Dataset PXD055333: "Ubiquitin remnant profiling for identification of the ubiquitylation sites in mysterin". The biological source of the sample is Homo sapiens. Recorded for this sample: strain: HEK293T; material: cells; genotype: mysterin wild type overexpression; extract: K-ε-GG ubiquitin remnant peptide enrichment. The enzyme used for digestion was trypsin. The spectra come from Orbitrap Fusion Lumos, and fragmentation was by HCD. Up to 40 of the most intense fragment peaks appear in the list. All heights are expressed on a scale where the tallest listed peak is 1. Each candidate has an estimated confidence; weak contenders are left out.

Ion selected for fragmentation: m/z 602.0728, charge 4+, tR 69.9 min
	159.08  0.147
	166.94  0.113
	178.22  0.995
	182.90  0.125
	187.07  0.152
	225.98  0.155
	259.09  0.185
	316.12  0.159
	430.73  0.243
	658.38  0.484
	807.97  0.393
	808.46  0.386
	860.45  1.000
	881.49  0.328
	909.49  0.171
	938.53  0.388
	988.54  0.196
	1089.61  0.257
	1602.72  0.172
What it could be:
#1 TGEEINFGK[+114.0429]LITKPSEGTTLR (90%)
PTMs: a diglycine remnant of ubiquitin on K9; Formula: C104H173N29O36; Monoisotopic mass: 2404.2598 Da; Cleavages seen: 8 of 20; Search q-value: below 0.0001; Measured neutral mass: 2404.262 Da
Ion assignments: b2+ 159.08 | int GE 187.07 | int EE 259.09 | int GEE 316.12 | y8++ 430.73 | y12++ 658.38 | y14++ 807.97 | y8+ 860.45 | y15++ 881.49 | y16++ 938.53 | y9+ 988.54 | y10+ 1089.61